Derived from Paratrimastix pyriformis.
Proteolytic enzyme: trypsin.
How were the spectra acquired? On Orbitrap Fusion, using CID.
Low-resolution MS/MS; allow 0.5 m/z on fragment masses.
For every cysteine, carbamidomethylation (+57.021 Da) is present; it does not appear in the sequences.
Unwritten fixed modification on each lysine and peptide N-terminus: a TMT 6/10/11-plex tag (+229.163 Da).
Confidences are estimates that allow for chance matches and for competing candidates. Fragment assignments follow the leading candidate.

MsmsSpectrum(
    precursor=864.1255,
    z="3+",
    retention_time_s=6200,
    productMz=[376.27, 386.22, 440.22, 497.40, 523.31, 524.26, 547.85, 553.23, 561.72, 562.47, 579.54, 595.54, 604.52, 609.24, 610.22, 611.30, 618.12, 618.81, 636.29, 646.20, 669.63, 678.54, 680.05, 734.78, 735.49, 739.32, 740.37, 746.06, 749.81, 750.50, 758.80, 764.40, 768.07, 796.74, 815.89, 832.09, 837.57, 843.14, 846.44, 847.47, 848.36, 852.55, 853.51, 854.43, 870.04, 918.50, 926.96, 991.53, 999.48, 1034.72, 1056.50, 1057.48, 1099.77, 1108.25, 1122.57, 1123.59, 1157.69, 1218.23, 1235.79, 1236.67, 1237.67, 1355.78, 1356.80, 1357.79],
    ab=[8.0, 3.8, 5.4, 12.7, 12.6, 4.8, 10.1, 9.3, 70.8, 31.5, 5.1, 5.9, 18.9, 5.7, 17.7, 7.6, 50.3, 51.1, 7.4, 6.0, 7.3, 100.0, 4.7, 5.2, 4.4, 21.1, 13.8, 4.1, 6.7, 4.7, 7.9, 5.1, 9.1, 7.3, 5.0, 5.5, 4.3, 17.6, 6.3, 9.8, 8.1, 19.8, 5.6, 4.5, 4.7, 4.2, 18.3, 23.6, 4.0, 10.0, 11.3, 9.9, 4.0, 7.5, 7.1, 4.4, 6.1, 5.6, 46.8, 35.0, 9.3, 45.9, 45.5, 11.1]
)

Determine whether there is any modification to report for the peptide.
Yes. Present: oxidation on M18.

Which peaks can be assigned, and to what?
  376.27 y1 +K
  610.22 y3 +SM(+15.99)
  739.32 y4 +E
  852.55 y5 +L
  999.48 y6 +F
  1056.50 y7 +G
  1157.69 y8 +T
  579.54 y8²⁺
  1355.78 y10 +PT
  678.54 y10²⁺
  386.22 b2 +GV
  636.29 b4 +HI
  764.40 b5 +Q
  440.22 b6²⁺ +D
  497.40 b7²⁺ +N
  1122.57 b8 +E
  561.72 b8²⁺
  1235.79 b9 +I
  618.81 b9²⁺
  768.07 b12²⁺ +PTT
  870.04 b14²⁺ +GF
  926.96 b15²⁺ +L
  1108.25 b18²⁺ +ESM(+15.99)
  847.47 y13-H2O²⁺
  523.31 y2 or b3
  1034.72 y16²⁺ or b17²⁺
  611.30 y3 isotope
  853.51 y5 isotope
  1123.59 b8 isotope
  1236.67 b9 isotope
  1356.80 y10 isotope

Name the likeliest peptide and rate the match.
GVHIQDNEIPTTGFLESM(+15.99)K (prob. 0.99)

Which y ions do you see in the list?
y1, y3, y4, y5, y6, y7, y8 and y10.

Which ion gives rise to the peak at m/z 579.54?
m/z 579.54: y8²⁺, the last 8 residues (TGFLESMK), charge 2+.

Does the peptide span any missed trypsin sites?
Missed sites: 0.